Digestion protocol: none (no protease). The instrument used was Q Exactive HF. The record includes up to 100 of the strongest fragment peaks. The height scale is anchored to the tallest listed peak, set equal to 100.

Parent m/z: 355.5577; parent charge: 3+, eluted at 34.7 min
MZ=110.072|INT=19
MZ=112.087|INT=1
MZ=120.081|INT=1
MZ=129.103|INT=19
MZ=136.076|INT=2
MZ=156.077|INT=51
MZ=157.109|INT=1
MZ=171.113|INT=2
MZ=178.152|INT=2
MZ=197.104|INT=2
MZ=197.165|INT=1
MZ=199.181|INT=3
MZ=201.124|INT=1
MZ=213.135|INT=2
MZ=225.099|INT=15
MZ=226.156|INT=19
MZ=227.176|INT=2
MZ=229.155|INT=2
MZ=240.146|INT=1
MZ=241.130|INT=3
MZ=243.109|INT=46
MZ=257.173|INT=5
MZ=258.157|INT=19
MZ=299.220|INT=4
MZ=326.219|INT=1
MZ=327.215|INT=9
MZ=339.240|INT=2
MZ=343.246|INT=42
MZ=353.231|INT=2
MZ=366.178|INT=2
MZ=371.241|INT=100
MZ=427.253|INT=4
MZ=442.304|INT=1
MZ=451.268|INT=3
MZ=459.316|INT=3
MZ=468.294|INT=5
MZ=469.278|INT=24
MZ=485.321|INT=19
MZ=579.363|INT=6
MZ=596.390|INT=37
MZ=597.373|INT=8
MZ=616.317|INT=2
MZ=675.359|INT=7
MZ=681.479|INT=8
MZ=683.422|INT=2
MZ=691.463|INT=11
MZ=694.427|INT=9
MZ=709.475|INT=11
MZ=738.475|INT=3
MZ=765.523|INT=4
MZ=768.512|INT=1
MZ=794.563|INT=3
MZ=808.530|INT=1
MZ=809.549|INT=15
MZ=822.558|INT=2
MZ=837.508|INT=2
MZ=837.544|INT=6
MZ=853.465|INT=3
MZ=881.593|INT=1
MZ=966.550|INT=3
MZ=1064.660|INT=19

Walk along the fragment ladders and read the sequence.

From precursor m/z 355.5577 and charge 3+, the neutral mass comes to 1063.651 Da.

y-ion series, C-terminus onward, starting at 19.018 (water plus a proton):
y1 156.077: +137.059 = H
y2 243.109: +87.032 = S
y4 469.278: +226.169 = maybe L/I + L/I
y5 597.373: +128.095 = K
y6 694.427: +97.054 = P
MH+ minus the last y ion: 370.23 = residues left unassigned

Beginning at a proton (1.007), read the b ions from the N-terminus:
b2 258.157: +257.150 = a gap, perhaps E + K, or R + T
b3 371.241: +113.084 = L/I
b4 468.294: +97.053 = P
b5 596.390: +128.096 = K
b6 709.475: +113.085 = L/I
b7 822.558: +113.083 = L/I
Interval from the last b ion to the full peptide (MH+ less H2O): 224.09 = a gap, perhaps H + S

That gives [257.150 Da]LPKLLSH; these steps do not settle the rest. Read L as L or I.

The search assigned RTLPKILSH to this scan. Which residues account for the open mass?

257.150 = RT (calculated 257.149)
Peptide mass: 1063.650 Da (calculated).

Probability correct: 99%
Assigned peaks:
156.077 → y1
243.109 → y2
469.278 → y4
597.373 → y5
694.427 → y6
258.157 → b2
371.241 → b3
468.294 → b4
596.390 → b5
709.475 → b6
822.558 → b7
225.099 → y2-H2O
240.146 → b2-H2O
241.130 → b2-NH3
353.231 → b3-H2O
451.268 → b4-NH3
579.363 → b5-NH3
691.463 → b6-H2O
343.246 → a3
681.479 → a6
794.563 → a7
1064.660 → precursor
199.181 → int(IL-CO)
201.124 → int(LS)
226.156 → int(PK)
227.176 → int(IL)
339.240 → int(LPK)
442.304 → int(KILS)
110.072 → H immonium
112.087 → R-NH3 immonium